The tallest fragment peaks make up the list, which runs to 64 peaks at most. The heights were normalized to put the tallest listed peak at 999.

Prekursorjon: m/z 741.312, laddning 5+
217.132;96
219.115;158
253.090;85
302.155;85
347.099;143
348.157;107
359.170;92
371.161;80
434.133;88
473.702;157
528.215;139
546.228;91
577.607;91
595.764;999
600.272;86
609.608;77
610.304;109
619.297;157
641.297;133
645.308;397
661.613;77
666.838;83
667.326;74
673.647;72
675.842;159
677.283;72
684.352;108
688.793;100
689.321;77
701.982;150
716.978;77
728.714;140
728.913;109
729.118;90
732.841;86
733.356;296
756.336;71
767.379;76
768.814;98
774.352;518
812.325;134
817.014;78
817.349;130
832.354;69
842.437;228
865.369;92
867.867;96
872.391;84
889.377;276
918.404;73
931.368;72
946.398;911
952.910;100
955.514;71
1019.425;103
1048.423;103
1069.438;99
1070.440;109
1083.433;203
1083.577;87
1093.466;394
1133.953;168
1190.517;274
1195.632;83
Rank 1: M[+15.9949]VTALGTHWHPEHFC[+57.0215]C[+57.0215]VSC[+57.0215]GEPFGDEGFHER
Est. probability: 0.90
Modifications: oxidation on M1, carbamidomethylation on C15, carbamidomethylation on C16 and carbamidomethylation on C19; Molecular formula: C160H224N46O49S4; Calculated monoisotopic mass: 3701.5333 Da; Backbone bonds with an ion: 10 of 30; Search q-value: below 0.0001; Residues whose order the peaks leave open: M1-T3, A4-V17, G20-E21, G27-R31
Ions assigned: 645.308 is y5, 774.352 is y6, 889.377 is y7, 946.398 is y8, 473.702 is y8++, 1093.466 is y9, 1190.517 is y10, 595.764 is y10++, 688.793 is y12++, 768.814 is y13++, 812.325 is y14++, 348.157 is b3, 756.336 is y6-H2O, 219.115 is a2, 347.099 is int C[+57.0215]GE, 434.133 is int SC[+57.0215]GE

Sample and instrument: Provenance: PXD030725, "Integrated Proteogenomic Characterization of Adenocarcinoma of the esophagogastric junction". The sample was taken from Homo sapiens. The sample: material: esophagogastric junction tissue. Digestion: trypsin. These spectra were measured on autoflex.